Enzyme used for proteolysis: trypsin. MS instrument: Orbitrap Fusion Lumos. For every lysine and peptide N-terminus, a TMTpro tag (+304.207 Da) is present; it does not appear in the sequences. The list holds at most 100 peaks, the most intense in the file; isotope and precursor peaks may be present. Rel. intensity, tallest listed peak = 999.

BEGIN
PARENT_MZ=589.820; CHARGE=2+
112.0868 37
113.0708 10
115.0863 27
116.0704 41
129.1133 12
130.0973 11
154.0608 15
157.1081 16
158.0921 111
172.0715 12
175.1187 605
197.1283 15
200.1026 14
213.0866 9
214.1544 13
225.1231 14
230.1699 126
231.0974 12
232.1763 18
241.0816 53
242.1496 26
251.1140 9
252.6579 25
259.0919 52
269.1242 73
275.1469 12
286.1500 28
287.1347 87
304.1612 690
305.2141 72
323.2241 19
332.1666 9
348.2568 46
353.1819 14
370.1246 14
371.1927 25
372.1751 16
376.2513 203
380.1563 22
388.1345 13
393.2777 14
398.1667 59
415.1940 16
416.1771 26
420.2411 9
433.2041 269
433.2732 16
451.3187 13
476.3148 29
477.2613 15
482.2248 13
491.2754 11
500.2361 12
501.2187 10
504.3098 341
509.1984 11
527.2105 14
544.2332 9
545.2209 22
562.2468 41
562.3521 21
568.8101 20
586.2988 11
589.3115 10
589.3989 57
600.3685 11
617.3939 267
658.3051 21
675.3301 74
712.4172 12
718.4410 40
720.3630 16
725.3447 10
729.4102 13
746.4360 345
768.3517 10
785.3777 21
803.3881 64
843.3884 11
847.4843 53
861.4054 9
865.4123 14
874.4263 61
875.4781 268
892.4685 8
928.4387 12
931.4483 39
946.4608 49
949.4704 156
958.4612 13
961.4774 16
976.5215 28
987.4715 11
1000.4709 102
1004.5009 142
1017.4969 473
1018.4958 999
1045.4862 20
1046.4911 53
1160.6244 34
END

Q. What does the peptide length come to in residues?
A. 7 amino acid residues.

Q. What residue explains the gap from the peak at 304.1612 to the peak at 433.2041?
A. Spacing 129.0429 -> glutamate (E), residue mass 129.0426.

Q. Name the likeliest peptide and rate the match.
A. AQLEEER
How sure: 99%

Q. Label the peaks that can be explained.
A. 304.1612 is y(2); 175.1187 is y(1); 746.4360 is b(4); 504.3098 is b(2); 433.2041 is y(3); 875.4781 is b(5); 617.3939 is b(3); 376.2513 is b(1); 158.0921 is y(1)-NH3; 287.1347 is y(2)-NH3; 675.3301 is y(5); 305.2141 is cleaved tag; 803.3881 is y(6); 847.4843 is a(5); 241.0816 is internal EE-H2O; 259.0919 is internal EE; 348.2568 is a(1); 562.2468 is y(4); 718.4410 is a(4); 112.0868 is immonium R-NH3; 476.3148 is a(2); 286.1500 is y(2)-H2O; 416.1771 is y(3)-NH3; 242.1496 is internal QL; 371.1927 is internal QLE; 545.2209 is y(4)-NH3; 785.3777 is y(6)-H2O; 658.3051 is y(5)-NH3; 372.1751 is internal LEE; 157.1081 is y(1)-H2O; 415.1940 is y(3)-H2O; 353.1819 is internal QLE-H2O; 370.1246 is internal EEE-H2O; 388.1345 is internal EEE; 214.1544 is internal QL-CO; 729.4102 is b(4)-NH3; 500.2361 is internal QLEE; 231.0974 is internal EE-CO; 129.1133 is immonium R; 600.3685 is b(3)-NH3; 501.2187 is internal LEEE; 544.2332 is y(4)-H2O